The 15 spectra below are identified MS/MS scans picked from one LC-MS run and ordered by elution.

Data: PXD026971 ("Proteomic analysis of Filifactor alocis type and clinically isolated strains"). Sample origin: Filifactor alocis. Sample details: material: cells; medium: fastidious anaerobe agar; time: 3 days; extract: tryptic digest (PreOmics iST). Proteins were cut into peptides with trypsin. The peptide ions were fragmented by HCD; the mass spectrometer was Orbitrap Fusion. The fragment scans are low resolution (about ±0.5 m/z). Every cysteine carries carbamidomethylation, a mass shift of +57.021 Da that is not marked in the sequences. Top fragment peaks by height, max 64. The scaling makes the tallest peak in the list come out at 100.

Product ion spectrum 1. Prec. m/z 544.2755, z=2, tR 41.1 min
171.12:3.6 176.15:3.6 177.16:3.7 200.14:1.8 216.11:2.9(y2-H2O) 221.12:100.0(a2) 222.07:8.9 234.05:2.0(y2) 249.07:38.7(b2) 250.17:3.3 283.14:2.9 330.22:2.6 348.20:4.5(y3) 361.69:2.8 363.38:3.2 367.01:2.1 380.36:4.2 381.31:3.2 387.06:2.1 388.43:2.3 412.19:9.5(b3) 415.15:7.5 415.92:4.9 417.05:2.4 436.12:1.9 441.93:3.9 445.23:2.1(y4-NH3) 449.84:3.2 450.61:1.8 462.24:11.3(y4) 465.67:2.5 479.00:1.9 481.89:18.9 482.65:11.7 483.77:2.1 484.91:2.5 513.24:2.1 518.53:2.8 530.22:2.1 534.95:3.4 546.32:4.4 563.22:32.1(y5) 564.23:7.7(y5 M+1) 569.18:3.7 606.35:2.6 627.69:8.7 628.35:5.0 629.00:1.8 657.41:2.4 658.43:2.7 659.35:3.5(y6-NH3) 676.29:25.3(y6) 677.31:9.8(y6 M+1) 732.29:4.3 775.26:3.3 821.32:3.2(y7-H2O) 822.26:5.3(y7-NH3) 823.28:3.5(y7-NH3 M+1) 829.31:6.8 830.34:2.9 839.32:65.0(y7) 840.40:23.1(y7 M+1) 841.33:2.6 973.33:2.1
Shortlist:
1. TFYITNNSK, 99%
Monoisotopic mass: 1086.5346 Da
Taxon: Filifactor alocis
Residues the ladder does not order: T1-F2, S8-K9

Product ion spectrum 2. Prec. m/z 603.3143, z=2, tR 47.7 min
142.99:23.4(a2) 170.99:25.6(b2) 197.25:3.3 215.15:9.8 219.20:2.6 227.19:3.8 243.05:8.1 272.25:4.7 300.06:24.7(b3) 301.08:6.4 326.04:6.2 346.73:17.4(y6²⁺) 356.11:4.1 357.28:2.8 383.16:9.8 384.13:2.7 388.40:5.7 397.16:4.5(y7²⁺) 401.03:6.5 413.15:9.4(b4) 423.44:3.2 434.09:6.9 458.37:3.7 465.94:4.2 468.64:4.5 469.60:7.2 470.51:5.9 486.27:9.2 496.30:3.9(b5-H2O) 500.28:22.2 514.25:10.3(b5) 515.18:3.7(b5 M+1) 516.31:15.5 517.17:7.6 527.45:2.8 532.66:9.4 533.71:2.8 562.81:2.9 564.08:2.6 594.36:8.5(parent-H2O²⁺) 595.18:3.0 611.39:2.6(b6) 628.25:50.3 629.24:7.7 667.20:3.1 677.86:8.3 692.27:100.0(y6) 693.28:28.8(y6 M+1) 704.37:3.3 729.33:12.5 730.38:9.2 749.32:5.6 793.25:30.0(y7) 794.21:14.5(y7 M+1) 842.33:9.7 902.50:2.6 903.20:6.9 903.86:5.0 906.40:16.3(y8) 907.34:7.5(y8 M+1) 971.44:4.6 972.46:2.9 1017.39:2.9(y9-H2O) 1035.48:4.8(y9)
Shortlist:
1. GIELTPATM(+15.99)TR, 99%
Monoisotopic mass: 1204.6122 Da
Taxon: Filifactor alocis
Residues the ladder does not order: G1-I2, A7-R11

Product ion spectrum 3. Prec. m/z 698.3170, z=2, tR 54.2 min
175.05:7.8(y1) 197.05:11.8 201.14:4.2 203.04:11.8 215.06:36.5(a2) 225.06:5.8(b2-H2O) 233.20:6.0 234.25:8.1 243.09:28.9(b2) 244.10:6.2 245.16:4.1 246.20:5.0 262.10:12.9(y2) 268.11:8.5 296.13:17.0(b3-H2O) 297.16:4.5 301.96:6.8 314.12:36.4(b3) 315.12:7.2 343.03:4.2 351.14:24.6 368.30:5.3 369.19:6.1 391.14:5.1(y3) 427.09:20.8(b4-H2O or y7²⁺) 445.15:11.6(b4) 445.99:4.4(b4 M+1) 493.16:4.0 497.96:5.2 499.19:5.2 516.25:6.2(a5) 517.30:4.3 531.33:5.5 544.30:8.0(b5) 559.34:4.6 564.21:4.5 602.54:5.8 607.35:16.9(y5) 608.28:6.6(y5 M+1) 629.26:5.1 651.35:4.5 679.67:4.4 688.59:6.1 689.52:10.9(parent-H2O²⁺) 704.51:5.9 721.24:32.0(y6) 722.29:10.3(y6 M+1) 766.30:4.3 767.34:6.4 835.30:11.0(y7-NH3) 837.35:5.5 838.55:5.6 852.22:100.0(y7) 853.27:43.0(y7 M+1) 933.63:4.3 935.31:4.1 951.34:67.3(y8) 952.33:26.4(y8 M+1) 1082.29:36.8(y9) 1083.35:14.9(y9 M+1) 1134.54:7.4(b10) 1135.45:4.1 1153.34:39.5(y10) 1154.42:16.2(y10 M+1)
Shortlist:
1. ELAMVMNSEESR, 99%
Monoisotopic mass: 1394.6170 Da
Taxon: Filifactor alocis
Residues the ladder does not order: E1-L2, S8-E9

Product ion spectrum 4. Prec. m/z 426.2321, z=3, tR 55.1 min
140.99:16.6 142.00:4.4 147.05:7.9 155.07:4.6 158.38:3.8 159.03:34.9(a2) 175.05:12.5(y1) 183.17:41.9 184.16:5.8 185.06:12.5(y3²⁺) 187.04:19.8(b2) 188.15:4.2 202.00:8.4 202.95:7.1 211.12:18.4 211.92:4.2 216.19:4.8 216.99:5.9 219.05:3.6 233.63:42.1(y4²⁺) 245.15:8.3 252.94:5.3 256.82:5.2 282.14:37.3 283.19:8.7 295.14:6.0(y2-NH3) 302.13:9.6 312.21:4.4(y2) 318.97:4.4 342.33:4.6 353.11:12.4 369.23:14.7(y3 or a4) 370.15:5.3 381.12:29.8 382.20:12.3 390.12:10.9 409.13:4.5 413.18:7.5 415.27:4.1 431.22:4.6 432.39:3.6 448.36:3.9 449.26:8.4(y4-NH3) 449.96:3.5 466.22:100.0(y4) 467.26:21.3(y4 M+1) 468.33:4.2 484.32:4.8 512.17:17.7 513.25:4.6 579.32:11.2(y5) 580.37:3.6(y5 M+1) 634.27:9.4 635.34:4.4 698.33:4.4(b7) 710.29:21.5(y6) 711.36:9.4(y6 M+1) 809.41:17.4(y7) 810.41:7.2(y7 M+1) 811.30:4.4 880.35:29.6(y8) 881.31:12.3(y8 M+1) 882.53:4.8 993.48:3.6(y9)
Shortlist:
1. GEPIAVMIPGHR, 99%
Monoisotopic mass: 1275.6758 Da
Taxon: Filifactor alocis
Residues the ladder does not order: G1-E2

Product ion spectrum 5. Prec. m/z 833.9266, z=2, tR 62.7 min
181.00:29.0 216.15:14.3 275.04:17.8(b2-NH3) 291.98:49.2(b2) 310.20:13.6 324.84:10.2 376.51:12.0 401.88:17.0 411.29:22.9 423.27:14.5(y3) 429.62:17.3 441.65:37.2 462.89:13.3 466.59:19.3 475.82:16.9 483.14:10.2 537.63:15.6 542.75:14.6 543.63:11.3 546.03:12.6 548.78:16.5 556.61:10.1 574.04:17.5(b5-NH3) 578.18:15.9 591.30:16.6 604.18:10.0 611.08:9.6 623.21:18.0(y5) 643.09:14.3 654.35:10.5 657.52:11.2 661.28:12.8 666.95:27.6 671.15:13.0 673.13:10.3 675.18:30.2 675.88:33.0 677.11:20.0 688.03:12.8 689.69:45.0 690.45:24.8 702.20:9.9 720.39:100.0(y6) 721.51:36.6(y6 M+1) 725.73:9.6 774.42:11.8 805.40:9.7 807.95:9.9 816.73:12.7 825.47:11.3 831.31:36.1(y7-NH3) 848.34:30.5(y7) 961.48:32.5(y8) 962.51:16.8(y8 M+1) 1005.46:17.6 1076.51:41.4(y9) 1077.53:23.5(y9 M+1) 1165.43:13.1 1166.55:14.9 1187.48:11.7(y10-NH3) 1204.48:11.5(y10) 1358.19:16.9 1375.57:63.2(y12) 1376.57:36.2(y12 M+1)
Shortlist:
1. YQGNQDIQPSLLYK, 99%
Monoisotopic mass: 1665.8362 Da
Taxon: Filifactor alocis
Residues the ladder does not order: Y1-Q2, G3-N4, S10-L11, L12-K14

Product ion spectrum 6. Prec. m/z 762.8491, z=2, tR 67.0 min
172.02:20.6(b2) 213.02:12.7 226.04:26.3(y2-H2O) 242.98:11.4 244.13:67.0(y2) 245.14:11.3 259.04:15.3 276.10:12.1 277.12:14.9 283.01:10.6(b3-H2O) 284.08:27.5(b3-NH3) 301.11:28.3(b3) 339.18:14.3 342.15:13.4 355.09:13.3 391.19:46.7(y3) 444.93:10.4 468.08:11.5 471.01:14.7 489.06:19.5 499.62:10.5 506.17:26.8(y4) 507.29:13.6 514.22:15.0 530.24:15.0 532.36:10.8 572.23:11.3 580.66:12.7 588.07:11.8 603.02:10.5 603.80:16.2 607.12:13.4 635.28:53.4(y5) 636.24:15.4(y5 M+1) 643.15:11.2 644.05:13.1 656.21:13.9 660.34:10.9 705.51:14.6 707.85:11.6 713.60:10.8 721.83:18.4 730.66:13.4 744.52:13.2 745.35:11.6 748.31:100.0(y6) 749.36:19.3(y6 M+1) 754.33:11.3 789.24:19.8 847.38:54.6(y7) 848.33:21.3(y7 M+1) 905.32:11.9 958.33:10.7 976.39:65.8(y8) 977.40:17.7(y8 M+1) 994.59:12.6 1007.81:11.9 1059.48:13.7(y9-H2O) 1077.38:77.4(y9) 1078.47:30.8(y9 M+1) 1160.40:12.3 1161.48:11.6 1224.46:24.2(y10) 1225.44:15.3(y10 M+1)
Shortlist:
1. GNEM(+15.99)TEVLEDFPK, 99%
Monoisotopic mass: 1523.6814 Da
Taxon: Filifactor alocis
Residues the ladder does not order: G1-N2, P12-K13

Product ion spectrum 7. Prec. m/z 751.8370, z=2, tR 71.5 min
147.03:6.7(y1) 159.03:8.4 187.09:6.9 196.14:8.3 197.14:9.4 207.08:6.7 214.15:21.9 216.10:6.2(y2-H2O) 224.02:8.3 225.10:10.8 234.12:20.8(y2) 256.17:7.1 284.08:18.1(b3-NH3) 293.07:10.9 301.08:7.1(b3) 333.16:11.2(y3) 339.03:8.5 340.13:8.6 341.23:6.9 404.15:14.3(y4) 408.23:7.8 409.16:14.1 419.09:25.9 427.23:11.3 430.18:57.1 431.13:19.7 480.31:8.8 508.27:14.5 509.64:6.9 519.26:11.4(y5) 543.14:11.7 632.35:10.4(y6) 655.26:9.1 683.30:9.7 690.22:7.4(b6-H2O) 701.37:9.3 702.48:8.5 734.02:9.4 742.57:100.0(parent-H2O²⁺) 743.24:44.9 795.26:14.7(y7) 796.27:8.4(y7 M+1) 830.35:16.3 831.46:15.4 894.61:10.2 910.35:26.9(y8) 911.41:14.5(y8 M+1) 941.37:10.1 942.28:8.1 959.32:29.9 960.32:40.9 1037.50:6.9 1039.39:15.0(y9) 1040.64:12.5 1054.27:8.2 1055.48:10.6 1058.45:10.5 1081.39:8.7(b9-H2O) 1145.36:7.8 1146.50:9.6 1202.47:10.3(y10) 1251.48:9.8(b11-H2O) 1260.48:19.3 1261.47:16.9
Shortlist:
1. QGDYEDYLDAVSK, 99%
Monoisotopic mass: 1501.6573 Da
Taxon: Filifactor alocis
Residues the ladder does not order: Q1-D3

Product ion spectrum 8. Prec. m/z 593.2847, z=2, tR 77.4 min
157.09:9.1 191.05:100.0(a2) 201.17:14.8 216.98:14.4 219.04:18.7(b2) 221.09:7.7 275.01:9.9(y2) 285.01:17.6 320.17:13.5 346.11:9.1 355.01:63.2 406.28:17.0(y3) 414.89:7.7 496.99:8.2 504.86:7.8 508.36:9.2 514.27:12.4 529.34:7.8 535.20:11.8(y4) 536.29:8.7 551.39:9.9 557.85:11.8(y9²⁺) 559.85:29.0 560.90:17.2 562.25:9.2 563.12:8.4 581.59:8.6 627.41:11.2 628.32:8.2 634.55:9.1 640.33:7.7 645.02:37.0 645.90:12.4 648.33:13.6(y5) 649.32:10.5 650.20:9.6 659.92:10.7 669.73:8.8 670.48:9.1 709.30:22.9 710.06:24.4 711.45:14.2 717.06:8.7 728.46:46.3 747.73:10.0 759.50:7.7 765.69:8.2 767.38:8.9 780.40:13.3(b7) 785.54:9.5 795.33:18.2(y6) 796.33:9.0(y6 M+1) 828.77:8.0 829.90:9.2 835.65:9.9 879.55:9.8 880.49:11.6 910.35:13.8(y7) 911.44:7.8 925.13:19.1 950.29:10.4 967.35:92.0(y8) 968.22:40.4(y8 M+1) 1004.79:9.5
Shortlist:
1. AFGDFLEMQK, 99%
Monoisotopic mass: 1184.5536 Da
Taxon: Filifactor alocis
Residues the ladder does not order: Q9-K10

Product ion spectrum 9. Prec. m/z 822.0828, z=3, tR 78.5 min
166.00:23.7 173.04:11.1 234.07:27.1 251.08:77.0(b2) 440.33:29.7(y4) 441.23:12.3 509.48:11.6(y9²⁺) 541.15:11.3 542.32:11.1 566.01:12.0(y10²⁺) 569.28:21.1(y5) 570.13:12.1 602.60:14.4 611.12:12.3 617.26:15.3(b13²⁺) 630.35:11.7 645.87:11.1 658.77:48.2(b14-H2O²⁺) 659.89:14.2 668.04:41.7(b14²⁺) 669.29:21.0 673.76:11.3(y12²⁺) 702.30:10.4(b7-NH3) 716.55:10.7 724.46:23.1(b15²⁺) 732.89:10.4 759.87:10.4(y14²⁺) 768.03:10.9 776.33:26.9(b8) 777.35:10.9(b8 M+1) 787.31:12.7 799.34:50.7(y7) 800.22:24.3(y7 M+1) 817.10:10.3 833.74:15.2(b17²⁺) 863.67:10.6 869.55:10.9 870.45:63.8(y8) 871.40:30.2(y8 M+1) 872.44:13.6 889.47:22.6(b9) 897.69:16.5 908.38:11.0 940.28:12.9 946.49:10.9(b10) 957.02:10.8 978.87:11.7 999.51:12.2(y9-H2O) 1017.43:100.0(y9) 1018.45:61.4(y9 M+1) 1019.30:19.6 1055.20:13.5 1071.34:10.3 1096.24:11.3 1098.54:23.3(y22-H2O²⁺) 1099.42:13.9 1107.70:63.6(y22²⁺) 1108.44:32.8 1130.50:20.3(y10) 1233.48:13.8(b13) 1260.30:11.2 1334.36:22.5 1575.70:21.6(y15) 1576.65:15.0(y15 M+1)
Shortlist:
1. IHPGTNVGIGGDDTLFAMVEGHVK, 99%
Monoisotopic mass: 2463.2216 Da
Taxon: Filifactor alocis
Residues the ladder does not order: I1-H2, P3-G8, G11-D12, M18-V19, G21-K24

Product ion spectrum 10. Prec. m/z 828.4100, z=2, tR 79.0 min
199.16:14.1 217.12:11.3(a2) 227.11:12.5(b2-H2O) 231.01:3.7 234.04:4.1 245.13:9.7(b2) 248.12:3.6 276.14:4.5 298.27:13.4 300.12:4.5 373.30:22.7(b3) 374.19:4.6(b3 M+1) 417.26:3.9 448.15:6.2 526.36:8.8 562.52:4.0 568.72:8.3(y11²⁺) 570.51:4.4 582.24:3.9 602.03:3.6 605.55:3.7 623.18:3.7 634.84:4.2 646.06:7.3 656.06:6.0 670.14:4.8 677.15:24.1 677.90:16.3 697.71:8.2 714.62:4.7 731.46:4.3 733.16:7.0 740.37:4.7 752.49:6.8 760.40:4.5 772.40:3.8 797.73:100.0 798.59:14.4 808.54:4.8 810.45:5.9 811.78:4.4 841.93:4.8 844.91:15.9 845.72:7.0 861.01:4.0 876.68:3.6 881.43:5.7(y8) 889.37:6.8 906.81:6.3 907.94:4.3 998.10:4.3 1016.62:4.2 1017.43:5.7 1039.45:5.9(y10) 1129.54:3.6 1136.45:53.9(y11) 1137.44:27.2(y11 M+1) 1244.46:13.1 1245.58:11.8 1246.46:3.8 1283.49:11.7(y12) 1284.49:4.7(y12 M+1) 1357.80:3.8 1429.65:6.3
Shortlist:
1. MLQFPSASNVESFAK, 90%
Monoisotopic mass: 1654.8025 Da
Taxon: Filifactor alocis
Residues the ladder does not order: M1-L2, S6-A7, S8-K15

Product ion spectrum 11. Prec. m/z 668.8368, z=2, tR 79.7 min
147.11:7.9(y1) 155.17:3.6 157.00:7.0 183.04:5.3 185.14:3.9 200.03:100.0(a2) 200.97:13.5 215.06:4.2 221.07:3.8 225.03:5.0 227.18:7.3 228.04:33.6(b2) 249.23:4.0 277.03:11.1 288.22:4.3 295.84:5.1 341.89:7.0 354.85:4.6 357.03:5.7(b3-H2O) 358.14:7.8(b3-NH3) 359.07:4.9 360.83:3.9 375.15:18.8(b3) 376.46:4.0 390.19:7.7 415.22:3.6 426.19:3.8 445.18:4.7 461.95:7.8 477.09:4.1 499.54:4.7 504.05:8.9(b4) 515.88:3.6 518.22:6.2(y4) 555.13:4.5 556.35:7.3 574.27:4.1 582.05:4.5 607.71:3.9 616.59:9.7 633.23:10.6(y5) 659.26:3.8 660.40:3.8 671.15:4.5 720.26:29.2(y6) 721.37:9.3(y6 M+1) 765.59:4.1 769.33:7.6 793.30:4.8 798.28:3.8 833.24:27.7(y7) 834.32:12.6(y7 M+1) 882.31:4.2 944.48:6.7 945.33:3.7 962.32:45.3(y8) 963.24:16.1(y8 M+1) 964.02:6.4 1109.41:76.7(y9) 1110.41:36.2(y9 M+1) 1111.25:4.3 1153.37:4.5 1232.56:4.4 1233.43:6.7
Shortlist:
1. NLFEISDELEK, 99%
Monoisotopic mass: 1335.6558 Da
Taxon: Filifactor alocis
Residues the ladder does not order: N1-L2, E8-E10

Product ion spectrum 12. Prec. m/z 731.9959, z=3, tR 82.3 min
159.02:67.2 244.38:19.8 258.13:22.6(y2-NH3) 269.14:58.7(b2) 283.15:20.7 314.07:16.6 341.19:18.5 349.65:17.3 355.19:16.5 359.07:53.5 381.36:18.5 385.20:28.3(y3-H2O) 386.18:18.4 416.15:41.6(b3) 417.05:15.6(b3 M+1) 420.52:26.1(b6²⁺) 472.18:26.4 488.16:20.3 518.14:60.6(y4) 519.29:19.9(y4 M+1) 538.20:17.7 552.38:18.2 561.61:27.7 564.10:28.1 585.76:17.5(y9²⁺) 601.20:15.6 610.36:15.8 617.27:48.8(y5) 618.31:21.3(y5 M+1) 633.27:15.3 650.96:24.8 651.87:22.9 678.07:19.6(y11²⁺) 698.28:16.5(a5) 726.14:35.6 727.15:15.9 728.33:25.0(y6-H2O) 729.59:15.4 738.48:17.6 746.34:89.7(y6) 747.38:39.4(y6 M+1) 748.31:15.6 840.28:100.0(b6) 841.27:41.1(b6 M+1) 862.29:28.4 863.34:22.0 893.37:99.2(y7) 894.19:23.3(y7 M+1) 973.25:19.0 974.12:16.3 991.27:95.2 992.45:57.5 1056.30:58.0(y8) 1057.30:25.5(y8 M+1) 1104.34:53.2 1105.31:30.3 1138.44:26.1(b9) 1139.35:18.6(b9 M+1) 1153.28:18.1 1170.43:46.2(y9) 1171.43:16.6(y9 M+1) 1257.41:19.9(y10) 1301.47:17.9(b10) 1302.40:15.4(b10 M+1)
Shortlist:
1. MHFYFNPSNYFEVDQQK, 99%
Monoisotopic mass: 2192.9626 Da
Taxon: Filifactor alocis
Residues the ladder does not order: M1-H2, Y4-N6, D14-K17

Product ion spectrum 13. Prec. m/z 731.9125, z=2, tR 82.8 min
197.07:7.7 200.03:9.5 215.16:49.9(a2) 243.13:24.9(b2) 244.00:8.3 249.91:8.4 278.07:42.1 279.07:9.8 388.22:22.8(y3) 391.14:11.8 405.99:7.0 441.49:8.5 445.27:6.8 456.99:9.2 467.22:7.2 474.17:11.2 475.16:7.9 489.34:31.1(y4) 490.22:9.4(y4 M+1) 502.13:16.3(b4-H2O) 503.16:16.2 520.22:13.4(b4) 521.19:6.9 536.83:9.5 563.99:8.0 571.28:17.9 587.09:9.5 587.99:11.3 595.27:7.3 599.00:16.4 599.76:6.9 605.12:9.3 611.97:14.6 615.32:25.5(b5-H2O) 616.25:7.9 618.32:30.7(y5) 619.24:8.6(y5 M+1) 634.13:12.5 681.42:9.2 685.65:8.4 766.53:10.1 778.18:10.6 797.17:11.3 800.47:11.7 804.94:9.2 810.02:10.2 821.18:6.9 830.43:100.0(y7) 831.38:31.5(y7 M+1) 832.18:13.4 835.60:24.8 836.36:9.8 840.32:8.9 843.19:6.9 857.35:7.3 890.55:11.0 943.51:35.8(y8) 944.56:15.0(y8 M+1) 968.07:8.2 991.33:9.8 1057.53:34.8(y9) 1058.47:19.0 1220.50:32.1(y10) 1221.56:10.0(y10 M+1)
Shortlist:
1. ELYNIVLETQLK, 99%
Monoisotopic mass: 1461.8079 Da
Taxon: Filifactor alocis
Residues the ladder does not order: E1-L2, V6-L7, Q10-K12

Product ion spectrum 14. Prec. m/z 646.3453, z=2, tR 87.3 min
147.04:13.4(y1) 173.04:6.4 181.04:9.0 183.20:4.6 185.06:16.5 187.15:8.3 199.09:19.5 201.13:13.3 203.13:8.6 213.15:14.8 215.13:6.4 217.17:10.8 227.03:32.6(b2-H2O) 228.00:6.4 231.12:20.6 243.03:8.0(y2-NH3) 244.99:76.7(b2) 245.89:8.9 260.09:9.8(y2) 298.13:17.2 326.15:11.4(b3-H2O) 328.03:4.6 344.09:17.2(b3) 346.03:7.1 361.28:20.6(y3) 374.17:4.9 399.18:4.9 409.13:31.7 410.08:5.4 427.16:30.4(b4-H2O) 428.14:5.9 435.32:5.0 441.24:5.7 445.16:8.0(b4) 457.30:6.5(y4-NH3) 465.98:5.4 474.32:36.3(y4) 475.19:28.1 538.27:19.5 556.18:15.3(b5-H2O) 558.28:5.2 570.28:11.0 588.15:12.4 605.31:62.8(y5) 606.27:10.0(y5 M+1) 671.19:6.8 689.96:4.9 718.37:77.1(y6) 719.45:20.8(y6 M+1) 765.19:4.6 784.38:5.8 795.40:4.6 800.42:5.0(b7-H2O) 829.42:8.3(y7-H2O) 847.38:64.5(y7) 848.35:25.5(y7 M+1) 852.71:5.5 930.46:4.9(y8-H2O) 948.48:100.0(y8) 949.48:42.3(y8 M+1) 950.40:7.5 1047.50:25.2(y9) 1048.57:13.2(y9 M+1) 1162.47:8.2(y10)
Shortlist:
1. EDVTEIMLTLK, 99%
Monoisotopic mass: 1290.6741 Da
Taxon: Filifactor alocis
Residues the ladder does not order: none

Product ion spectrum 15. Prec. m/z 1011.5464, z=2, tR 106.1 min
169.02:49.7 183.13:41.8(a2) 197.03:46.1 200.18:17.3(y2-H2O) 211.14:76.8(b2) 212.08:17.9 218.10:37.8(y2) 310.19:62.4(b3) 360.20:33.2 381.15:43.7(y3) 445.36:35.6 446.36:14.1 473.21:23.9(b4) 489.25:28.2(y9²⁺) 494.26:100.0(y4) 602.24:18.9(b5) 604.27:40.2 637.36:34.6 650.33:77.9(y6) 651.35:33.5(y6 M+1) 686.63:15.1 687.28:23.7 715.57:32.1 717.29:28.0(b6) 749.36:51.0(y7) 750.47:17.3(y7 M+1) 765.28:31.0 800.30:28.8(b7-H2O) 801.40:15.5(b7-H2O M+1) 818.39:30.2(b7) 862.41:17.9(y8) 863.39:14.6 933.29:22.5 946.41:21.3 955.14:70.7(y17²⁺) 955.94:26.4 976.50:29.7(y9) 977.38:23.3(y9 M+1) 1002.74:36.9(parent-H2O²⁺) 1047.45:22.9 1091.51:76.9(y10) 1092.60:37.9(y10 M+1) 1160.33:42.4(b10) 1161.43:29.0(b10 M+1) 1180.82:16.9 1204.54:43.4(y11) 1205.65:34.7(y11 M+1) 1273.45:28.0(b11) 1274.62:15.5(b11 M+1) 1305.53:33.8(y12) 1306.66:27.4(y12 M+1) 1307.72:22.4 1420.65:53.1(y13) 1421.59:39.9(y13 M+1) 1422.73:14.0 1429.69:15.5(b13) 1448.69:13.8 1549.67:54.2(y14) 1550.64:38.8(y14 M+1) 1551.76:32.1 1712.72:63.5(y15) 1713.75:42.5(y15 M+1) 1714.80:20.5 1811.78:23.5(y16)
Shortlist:
1. IPVYEDTIDNIVGVLYAK, 99%
Monoisotopic mass: 2021.0721 Da
Taxon: Filifactor alocis
Residues the ladder does not order: A17-K18